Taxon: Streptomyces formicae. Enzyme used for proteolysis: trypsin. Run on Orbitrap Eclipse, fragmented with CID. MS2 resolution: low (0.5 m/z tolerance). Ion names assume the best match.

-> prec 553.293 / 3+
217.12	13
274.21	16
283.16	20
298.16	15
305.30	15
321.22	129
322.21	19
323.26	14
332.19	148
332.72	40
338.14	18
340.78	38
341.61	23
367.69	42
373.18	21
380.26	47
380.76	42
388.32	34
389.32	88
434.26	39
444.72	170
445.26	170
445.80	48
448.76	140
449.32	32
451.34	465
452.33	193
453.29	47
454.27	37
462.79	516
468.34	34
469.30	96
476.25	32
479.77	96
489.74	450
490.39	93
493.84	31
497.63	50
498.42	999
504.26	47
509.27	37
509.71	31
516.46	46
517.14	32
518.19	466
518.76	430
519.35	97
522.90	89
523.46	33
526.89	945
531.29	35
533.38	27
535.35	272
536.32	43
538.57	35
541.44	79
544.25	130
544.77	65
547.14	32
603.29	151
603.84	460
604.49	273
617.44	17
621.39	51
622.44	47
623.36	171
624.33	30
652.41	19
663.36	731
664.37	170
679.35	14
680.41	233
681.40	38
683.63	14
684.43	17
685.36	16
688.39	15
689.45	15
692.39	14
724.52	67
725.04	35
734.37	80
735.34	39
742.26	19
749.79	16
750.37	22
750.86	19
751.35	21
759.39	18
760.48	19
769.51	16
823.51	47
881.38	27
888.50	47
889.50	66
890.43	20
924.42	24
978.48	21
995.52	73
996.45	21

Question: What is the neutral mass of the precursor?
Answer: Using (m/z − 1.00728) × 3, the mass is 1656.857 Da.

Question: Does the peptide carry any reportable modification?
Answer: Yes - a TMTpro tag on the N-terminus.

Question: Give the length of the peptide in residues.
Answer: 12 residues in total.

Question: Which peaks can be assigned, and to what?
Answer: y(2)-NH3 (321.22) | y(5) 2+ (332.19) | y(6) 2+ (367.69) | b(5) 2+ (389.32) | b(6) 2+ (462.79) | b(2) (476.25) | y(8) 2+ (489.74) | b(7) 2+ (498.42) | y(9) 2+ (518.19) | b(3) (623.36) | b(3) isotope (624.33) | y(5) (663.36) | y(5) isotope (664.37) | b(4) (680.41) | b(4) isotope (681.40) | y(6) (734.37) | y(6) isotope (735.34) | y(7) (881.38) | b(6) (924.42) | b(7) (995.52) | b(7) isotope (996.45)

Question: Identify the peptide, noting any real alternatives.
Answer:
  [+304.2071]-NGFGPFAPEVYR | 99%

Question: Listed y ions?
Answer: y5, y6, y7, y8 and y9.